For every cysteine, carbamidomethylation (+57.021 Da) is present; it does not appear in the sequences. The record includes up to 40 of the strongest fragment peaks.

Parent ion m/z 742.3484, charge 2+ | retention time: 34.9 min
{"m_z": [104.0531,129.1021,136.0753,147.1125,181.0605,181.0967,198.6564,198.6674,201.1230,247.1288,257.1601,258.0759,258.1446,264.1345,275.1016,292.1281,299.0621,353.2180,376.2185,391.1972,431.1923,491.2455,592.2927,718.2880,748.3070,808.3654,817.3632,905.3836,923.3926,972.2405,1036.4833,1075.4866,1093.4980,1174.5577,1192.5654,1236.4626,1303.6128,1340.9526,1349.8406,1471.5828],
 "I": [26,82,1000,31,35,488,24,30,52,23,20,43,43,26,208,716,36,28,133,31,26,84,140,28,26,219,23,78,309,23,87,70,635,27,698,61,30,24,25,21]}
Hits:
#1 YQVGIDSETDTQK, probability 99%
Formula: C62H98N16O26; Mass error: -1.1 ppm; Explained intensity: 82%; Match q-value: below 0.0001; Residues whose order the peaks leave open: Y1-Q2, S7-E8, T11-Q12
What each peak is: 129.1021 y1-H2O | 136.0753 imm(Y) | 147.1125 y1 | 257.1601 y2-H2O | 258.1446 y2-NH3 | 264.1345 a2 | 275.1016 b2-NH3 | 292.1281 b2 | 376.2185 y3 | 391.1972 b3 | 431.1923 b4-NH3 | 491.2455 y4 | 592.2927 y5 | 808.3654 y7 | 905.3836 y8-H2O | 923.3926 y8 | 1036.4833 y9 | 1075.4866 y10-H2O | 1093.4980 y10 | 1174.5577 y11-H2O | 1192.5654 y11

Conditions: Organism(s): Schistosoma mansoni. Digestion of the proteins employed trypsin. For these measurements the instrument was Q Exactive HF.